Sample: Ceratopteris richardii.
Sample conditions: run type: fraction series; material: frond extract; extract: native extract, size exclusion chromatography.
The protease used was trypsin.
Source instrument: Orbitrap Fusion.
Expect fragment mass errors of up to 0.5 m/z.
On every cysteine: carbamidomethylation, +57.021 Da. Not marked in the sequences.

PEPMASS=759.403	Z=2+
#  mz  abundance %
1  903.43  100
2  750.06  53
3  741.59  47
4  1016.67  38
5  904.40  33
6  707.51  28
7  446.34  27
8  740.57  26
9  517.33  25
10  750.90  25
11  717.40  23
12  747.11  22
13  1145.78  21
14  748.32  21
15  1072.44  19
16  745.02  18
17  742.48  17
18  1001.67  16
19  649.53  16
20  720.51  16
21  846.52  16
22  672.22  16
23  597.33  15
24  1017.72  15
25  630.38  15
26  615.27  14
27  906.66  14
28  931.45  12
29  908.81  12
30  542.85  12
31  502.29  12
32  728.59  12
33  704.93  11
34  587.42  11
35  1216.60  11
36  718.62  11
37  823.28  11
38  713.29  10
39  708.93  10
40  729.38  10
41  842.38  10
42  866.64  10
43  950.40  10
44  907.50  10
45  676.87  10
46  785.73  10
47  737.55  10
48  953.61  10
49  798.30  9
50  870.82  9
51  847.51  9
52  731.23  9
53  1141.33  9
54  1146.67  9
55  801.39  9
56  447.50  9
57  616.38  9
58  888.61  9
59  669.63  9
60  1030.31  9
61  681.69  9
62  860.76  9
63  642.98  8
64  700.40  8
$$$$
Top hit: MGLAELGESLASALR (confidence 0.99)
Modifications: none
Theoretical neutral mass: 1516.7919 Da
Intensity explained: 50%
Cleavages seen: 9 of 14
Source protein: Uncharacterized protein (KP509_25G051600, A0A8T2RT53)
Protein positions: 380-394
Organism: Ceratopteris richardii
Residues the ladder does not order: M1-L3, S12-R15
Assignments: {"446.34": "y4", "447.50": "y4 M+1", "502.29": "b5", "517.33": "y5", "587.42": "a6", "597.33": "b6-H2O", "615.27": "b6", "630.38": "y6", "672.22": "b7", "717.40": "y7", "750.06": "precursor-H2O++", "801.39": "b8", "846.52": "y8", "847.51": "y8 M+1", "888.61": "b9", "903.43": "y9", "904.40": "y9 M+1", "1001.67": "b10", "1016.67": "y10", "1017.72": "y10 M+1", "1072.44": "b11", "1145.78": "y11", "1146.67": "y11 M+1", "1216.60": "y12"}